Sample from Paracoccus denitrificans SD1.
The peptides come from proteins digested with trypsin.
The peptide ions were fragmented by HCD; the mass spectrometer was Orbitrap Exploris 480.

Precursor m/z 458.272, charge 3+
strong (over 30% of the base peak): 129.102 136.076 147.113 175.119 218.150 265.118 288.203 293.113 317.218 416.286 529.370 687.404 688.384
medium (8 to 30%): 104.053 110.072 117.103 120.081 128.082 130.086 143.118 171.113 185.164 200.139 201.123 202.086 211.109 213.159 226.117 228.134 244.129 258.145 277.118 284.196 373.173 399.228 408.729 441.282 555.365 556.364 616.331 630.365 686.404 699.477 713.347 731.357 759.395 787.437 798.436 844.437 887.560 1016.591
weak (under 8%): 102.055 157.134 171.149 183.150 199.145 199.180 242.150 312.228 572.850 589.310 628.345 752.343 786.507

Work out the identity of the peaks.
y1: 147.11
y2: 218.15
y3: 317.22
y4: 416.29
y5: 529.37
y7: 699.48
y8: 786.51
y9: 887.56
y10: 1016.59
y11²⁺: 572.85
y12²⁺: 630.37
b7: 731.36
b8: 844.44
y1-H2O: 129.10
y1-NH3: 130.09
y2-H2O: 200.14
b2-H2O: 211.11
b7-H2O: 713.35
a2: 201.12
SGL internal: 258.15
GLL internal: 284.20
LVV internal: 312.23
DKE internal: 373.17
immonium E: 102.06

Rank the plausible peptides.
IDKETSGLLVVAK
Confidence in the match: 0.99

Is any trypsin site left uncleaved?
1 found, after K3.

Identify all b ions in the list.
b7 and b8.